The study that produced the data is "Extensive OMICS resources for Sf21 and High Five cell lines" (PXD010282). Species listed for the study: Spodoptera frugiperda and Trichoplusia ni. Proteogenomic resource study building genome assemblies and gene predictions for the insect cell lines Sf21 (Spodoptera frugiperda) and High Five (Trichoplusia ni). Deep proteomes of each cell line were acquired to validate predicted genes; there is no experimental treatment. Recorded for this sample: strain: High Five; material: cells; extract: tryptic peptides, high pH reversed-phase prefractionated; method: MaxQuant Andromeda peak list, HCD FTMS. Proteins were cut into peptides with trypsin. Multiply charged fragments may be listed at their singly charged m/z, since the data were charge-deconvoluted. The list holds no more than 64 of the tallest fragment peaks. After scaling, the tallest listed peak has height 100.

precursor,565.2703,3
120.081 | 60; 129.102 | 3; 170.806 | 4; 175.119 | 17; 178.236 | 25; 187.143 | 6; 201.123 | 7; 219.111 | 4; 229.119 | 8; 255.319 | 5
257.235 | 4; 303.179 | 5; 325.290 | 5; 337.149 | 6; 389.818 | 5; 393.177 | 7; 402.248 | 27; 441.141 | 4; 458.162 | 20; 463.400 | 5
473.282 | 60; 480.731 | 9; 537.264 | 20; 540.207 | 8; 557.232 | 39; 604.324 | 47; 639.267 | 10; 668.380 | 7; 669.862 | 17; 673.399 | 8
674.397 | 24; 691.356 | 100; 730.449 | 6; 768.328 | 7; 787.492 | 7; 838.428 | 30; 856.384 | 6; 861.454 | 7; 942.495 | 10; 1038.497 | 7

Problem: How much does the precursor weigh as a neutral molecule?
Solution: It comes to 1692.789 Da, via (m/z − 1.00728) × 3.

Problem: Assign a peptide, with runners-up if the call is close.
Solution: NDNNVVEAFSMAVQR
Estimated confidence: 99%

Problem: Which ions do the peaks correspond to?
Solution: 175.12 (y1) | 303.18 (y2) | 402.25 (y3) | 473.28 (y4) | 604.32 (y5) | 691.36 (y6) | 838.43 (y7) | 1038.50 (y9) | 458.16 (b4) | 557.23 (b5) | 856.38 (b8) | 441.14 (b4-NH3) | 540.21 (b5-NH3) | 639.27 (b6-NH3) | 201.12 (internal VE-CO) | 219.11 (internal AF) | 229.12 (internal VE) | 120.08 (immonium F)